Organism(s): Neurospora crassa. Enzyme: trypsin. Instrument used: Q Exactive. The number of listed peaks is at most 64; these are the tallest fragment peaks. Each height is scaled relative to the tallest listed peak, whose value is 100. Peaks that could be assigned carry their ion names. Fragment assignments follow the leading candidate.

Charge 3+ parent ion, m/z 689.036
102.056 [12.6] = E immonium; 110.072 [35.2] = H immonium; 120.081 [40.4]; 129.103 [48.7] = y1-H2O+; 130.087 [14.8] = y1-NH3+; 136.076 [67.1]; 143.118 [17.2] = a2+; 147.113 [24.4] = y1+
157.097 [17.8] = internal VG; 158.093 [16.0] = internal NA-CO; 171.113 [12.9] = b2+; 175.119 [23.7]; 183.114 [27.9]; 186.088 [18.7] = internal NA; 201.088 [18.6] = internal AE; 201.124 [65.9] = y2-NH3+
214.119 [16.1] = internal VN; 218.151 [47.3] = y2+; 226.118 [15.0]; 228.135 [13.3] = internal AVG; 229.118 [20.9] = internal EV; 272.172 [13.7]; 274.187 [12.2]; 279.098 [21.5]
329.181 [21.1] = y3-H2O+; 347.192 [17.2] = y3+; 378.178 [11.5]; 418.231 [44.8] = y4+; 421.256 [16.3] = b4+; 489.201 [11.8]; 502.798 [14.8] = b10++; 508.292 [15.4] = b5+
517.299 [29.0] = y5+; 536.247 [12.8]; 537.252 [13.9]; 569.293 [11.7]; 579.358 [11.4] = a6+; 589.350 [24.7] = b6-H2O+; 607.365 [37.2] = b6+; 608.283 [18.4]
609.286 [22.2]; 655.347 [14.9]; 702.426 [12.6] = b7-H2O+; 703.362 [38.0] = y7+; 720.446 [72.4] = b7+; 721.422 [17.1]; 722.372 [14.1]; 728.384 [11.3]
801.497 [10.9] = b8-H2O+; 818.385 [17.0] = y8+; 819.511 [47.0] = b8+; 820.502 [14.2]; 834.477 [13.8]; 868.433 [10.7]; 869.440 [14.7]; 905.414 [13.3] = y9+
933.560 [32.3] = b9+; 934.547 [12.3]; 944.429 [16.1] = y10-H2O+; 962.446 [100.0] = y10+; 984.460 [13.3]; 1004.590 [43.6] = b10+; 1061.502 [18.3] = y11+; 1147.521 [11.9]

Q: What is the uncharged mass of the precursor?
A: Multiplying (m/z − 1.00728) by 3 gives a neutral mass of 2064.086 Da.

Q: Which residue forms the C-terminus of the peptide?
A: Lysine, K.

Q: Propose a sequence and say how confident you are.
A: GILHSVLVNAVGSDGEVAEAK - high

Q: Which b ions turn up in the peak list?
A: b2, b4, b5, b6, b7, b8, b9 and b10.

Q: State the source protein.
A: Coatomer subunit alpha (NCU10066, Q7S028), residues 1029 to 1049.